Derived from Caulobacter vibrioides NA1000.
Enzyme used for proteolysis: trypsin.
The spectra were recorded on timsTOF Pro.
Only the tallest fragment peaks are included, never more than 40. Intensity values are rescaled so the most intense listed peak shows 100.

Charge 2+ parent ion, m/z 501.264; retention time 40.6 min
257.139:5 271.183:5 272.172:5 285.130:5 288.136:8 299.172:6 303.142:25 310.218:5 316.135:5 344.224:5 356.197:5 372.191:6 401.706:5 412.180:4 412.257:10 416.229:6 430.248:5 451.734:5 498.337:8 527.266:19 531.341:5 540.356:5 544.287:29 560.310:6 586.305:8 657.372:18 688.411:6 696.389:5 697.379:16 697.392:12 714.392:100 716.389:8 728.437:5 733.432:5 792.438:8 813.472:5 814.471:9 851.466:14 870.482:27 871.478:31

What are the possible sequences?
MGVGLQLFH (confidence 0.99)

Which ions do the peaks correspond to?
[(303.142, "y2"), (416.229, "y3"), (544.287, "y4"), (657.372, "y5"), (714.392, "y6"), (870.482, "y8"), (288.136, "b3"), (586.305, "b6"), (527.266, "y4-17"), (299.172, "internal GLQ"), (412.257, "internal GLQL")]

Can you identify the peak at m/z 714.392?
At m/z 714.392: y6, corresponding to the last 6 residues (GLQLFH), charge 1+.

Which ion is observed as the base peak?
Ion: y6. m/z: 714.392. Corresponds to the last 6 residues (GLQLFH), charge 1+.

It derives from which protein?
Phosphoenolpyruvate carboxylase (ppc, Q9A871), residues 603 to 611.

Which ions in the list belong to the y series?
y2, y3, y4, y5, y6 and y8.